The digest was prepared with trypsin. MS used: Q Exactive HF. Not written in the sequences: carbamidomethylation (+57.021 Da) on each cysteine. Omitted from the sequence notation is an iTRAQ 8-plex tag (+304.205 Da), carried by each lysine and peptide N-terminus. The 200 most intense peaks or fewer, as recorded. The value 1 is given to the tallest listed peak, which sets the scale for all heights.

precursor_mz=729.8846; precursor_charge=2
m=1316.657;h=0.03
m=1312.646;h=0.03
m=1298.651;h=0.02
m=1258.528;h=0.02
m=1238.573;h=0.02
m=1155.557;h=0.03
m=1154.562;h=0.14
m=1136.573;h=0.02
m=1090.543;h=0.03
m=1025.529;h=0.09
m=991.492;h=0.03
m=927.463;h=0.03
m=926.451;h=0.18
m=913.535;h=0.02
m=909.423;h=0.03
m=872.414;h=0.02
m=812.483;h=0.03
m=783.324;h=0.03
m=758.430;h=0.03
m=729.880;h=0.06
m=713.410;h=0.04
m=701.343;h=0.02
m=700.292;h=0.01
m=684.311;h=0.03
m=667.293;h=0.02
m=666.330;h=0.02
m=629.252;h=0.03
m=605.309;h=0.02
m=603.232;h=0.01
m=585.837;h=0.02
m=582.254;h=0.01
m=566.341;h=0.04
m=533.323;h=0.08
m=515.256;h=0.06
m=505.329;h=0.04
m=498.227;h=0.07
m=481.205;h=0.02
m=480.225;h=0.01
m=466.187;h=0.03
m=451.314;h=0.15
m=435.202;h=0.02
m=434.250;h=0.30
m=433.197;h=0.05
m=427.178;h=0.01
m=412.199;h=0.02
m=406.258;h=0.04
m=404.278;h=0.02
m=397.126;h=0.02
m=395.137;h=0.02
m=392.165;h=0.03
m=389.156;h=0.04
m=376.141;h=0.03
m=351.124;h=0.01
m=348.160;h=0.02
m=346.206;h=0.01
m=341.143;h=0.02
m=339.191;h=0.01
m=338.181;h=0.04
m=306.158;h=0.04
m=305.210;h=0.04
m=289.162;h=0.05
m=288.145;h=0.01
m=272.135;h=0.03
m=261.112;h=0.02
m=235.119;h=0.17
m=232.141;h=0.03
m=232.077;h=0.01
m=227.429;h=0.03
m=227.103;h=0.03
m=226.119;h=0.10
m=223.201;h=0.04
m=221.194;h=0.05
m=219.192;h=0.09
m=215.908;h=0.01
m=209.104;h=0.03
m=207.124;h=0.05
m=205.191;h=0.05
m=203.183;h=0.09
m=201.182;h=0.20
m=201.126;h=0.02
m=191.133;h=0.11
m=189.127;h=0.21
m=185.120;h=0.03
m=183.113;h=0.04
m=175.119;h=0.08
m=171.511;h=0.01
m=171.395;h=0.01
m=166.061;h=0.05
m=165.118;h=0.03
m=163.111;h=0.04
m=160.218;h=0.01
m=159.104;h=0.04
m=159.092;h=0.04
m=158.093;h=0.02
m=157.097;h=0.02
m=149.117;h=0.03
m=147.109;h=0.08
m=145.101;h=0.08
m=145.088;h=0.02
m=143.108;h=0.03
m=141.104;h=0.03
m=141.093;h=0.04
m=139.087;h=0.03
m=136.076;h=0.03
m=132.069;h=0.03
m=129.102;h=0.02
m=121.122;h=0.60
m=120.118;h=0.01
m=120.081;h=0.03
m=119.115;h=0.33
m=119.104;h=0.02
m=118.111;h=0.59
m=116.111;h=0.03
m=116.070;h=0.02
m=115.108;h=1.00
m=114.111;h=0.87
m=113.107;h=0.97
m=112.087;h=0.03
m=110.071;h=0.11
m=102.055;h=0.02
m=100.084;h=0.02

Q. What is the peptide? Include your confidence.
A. EVPQWPENR (0.98)

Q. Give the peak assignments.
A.
- 175.119: y1
- 289.162: y2
- 515.256: y4
- 701.343: y5
- 926.451: y7
- 1025.529: y8
- 434.250: b1
- 533.323: b2
- 758.430: b4
- 158.093: y1-NH3
- 272.135: y2-NH3
- 498.227: y4-NH3
- 684.311: y5-NH3
- 909.423: y7-NH3
- 406.258: a1
- 505.329: a2
- 729.880: precursor^2+
- 341.143: internal PEN
- 412.199: internal PQW
- 102.055: imm. E
- 112.087: imm. R-NH3
- 159.092: imm. W
- 305.210: cleaved tag
- 113.107: reporter ion
- 114.111: reporter ion
- 115.108: reporter ion
- 116.111: reporter ion
- 118.111: reporter ion
- 119.104: reporter ion
- 119.115: reporter ion
- 120.118: reporter ion
- 121.122: reporter ion

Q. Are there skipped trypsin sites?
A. No, none.

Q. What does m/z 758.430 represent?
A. The m/z 758.430 peak is b4, meaning the first 4 residues (EVPQ), charge 1+.

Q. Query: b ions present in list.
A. b1, b2 and b4.